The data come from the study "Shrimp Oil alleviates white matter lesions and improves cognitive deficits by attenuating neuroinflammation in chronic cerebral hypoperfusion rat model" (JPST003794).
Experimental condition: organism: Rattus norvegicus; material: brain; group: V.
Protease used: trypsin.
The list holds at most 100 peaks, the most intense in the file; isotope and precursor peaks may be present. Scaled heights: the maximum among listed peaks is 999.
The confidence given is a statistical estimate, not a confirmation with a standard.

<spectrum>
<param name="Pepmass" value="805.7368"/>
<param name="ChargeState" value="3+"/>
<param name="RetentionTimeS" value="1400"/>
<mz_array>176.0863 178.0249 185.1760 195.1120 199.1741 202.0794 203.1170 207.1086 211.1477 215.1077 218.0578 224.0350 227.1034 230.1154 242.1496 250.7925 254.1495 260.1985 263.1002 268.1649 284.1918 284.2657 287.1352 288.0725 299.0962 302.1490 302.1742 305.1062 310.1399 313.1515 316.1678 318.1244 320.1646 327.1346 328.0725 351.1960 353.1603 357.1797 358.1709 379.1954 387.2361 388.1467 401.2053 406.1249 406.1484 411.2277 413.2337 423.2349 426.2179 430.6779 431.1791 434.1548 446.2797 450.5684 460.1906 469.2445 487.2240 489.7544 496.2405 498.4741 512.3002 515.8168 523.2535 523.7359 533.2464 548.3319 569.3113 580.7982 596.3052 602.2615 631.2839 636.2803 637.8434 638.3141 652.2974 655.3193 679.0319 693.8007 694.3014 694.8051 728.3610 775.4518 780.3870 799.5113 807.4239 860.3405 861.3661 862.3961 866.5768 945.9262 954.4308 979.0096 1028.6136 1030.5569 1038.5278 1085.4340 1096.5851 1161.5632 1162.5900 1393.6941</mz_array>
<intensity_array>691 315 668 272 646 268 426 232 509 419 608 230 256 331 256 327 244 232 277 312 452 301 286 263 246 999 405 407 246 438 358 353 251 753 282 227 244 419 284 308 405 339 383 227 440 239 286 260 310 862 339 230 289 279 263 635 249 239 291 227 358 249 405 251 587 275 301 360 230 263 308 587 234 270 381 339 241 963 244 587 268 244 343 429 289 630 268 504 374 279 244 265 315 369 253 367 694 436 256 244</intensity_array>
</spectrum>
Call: NSGM[+15.9949]PSGAAAIAVLPVTLDTPM[+15.9949]NR (prob. 60%)
Neutral mass: 2414.189 Da
Marked peaks:
m/z 469.2445: y4-CH4SO
m/z 860.3405: b10
m/z 533.2464: y4
m/z 862.3961: y7
m/z 523.2535: y9-NH3++
m/z 202.0794: b2
m/z 406.1249: b4